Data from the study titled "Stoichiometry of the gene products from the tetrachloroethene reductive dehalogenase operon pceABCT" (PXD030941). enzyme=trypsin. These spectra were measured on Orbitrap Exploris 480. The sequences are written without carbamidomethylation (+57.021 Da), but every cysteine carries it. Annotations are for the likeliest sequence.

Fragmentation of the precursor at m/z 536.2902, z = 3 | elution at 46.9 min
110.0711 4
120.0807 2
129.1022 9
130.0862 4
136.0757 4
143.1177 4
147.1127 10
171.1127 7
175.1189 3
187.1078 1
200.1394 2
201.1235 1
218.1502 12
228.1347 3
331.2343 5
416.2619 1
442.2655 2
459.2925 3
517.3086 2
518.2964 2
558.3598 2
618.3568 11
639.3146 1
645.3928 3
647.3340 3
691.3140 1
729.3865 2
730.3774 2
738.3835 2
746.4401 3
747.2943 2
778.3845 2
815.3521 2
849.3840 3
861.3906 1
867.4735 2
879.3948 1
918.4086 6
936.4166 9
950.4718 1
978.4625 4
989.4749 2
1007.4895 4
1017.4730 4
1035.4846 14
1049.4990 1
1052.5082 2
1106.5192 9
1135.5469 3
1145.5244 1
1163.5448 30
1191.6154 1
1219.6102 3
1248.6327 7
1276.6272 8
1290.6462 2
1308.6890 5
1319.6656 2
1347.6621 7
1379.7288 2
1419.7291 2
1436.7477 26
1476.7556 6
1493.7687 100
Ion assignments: y1 +K at 147.1127 | y2 +A at 218.1502 | y3 +I at 331.2343 | y4 +Q at 459.2925 | y5 +V at 558.3598 | y6 +S at 645.3928 | y7 +T at 746.4401 | y11 at 1308.6890 | y12 +A at 1379.7288 | y13 +G at 1436.7477 | y14 +G at 1493.7687 | b2 +LG at 171.1127 | b3 +G at 228.1347 | b10 at 1049.4990 | b12 +VQ at 1276.6272 | y1-H2O at 129.1022 | y1-NH3 at 130.0862 | y2-NH3 at 201.1235 | y4-NH3 at 442.2655 | y13-NH3 at 1419.7291 | y14-NH3 at 1476.7556 | y14-H2O(2+) at 738.3835 | a2 at 143.1177 | a3 at 200.1394 | a12 at 1248.6327 | internal SV at 187.1078 | Y immonium at 136.0757
Best hit: LGGANRYETSVQIAK
Confidence in the match: 99%
Other possibilities: nothing close
Elemental formula: C69H115N21O23; Theoretical neutral mass: 1605.8475 Da; Precursor mass error: +0.8 ppm; Precursor neutral mass: 1605.849 Da